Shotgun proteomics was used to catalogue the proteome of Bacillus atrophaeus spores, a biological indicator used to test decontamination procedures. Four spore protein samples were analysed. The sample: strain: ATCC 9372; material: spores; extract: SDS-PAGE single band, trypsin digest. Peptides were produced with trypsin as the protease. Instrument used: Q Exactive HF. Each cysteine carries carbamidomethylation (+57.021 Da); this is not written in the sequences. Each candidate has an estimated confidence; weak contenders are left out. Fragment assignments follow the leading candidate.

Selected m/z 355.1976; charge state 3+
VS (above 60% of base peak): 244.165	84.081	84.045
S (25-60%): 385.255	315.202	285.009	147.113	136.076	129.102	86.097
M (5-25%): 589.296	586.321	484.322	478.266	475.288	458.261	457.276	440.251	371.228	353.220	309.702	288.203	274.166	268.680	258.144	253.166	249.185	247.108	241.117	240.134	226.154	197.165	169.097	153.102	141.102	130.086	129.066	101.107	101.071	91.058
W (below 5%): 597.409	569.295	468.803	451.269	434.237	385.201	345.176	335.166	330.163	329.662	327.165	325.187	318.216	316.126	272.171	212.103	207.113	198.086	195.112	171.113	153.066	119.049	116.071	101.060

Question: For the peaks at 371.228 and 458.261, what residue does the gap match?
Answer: The residue mass of serine (S) is 87.032, which matches the gap of 87.033.

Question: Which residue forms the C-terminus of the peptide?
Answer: Lysine [K].

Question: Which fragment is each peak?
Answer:
mz,ion
147.113,y1
244.165,y2
315.202,y3
478.266,y4
258.144,b2
371.228,b3
458.261,b4
586.321,b5
129.102,y1-H2O
130.086,y1-NH3
226.154,y2-H2O
589.296,y5-NH3
240.134,b2-H2O
241.117,b2-NH3
353.220,b3-H2O
440.251,b4-H2O
569.295,b5-NH3
101.107,a1
141.102,internal AP-CO
169.097,internal AP
330.163,internal ELS
84.045,imm E-H2O
84.081,imm K-NH3
86.097,imm L/I
101.071,imm Q
136.076,imm Y

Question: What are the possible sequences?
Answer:
  KELSQYAPK, probability 0.99

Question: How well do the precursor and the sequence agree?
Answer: Calculated m/z: 355.1976; error: 0.0 ppm.

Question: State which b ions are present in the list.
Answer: b2, b3, b4 and b5.